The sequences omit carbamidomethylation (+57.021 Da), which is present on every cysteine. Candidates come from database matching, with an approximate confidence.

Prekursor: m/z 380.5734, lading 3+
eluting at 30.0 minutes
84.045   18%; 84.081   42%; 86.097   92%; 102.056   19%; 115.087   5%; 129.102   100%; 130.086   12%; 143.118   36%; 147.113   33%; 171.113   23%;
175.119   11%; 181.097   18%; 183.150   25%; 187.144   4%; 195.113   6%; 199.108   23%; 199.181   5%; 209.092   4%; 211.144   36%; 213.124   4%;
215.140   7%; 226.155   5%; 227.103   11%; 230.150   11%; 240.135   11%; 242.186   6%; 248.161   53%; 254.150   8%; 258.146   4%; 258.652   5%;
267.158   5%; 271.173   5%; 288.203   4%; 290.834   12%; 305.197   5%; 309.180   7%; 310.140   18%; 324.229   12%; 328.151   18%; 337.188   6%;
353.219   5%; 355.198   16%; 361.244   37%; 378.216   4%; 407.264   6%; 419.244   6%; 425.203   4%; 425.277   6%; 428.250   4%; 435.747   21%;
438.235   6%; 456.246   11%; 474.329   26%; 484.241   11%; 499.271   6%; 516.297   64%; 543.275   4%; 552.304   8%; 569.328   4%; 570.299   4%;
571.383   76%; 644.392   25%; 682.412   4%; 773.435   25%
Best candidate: LKPTEPLITK
Est. probability: 0.99
Modified residues: none | Theoretical neutral mass: 1138.6962 Da | Matched intensity: 55% | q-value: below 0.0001 | Residues whose order the peaks leave open: L1-K2, P3-E5
Fragment assignments:
147.113  y1+
248.161  y2+
361.244  y3+
474.329  y4+
571.383  y5+
242.186  b2+
569.328  b5+
129.102  y1-H2O+
130.086  y1-NH3+
230.150  y2-H2O+
682.412  y6-H2O+
552.304  b5-NH3+
310.140  int PTE-H2O
324.229  int PLI
328.151  int PTE
425.203  int PTEP
425.277  int PLIT
456.246  int KPTE
84.045  Imm-E-H2O
84.081  Imm-K-NH3
86.097  Imm-L/I
102.056  Imm-E
Probably co-isolated: GLTPEKPMIR (3+, m/z 381.22): b2+ 171.113, y1+ 175.119, y2+ 288.203, y3+ 419.244, y4+ 516.297, y5+ 644.392, y6+ 773.435

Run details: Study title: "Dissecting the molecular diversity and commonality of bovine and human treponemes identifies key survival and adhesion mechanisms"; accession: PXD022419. Experimental condition: organism: Treponema phagedenis; material: cell pellet. The protein sample was treated with trypsin for digestion. Spectrometer: Q Exactive.